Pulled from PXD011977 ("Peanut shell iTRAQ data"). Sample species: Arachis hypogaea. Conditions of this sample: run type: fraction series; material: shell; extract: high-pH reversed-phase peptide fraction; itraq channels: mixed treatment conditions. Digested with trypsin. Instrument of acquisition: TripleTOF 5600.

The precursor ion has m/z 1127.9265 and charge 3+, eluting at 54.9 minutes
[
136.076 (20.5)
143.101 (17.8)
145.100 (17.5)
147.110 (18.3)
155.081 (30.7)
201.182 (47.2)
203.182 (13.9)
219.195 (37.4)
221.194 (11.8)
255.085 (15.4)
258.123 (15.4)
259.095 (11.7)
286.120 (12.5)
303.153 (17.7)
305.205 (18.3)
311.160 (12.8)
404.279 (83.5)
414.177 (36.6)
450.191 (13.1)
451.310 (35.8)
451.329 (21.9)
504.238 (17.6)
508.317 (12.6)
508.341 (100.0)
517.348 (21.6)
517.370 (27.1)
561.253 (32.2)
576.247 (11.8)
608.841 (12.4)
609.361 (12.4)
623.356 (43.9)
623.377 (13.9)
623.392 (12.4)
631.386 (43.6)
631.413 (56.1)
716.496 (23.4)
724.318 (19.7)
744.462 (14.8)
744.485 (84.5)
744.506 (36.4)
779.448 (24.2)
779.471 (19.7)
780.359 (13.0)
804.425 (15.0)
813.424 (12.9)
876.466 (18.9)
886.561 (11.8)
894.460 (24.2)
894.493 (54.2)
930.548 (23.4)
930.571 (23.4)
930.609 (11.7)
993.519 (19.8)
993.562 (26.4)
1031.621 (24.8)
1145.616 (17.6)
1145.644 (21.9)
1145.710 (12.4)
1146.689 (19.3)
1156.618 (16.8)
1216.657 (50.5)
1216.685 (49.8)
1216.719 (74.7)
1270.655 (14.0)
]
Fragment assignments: 451.310: y1 +K[+304.2054], 508.341: y2 +G, 623.377: y3 +N[+0.9840], 779.448: y5 +GV, 894.493: y6 +N[+0.9840], 993.562: y7 +V, 1156.618: y8 +Y, 1270.655: y9 +N, 404.279: b1 +[+304.2054]-V, 517.370: b2 +L, 631.413: b3 +N, 744.485: b4 +L, 930.571: b5 +W, 1031.621: b6 +T, 1145.644: b7 +N, 1216.685: b8 +A, 716.496: a4, 561.253: internal-PGMQF, 724.318: internal-PGMQFY, 136.076: imm Y
Top hit: [+304.2054]-VLNLWTNAPGMQFYTANYVN[+0.9840]GVN[+0.9840]GK[+304.2054] (0.98)
Elemental formula: C140[13C]14H233N37[15N]2O44S
Calculated mass: 3380.7325 Da
Matched intensity: 44%
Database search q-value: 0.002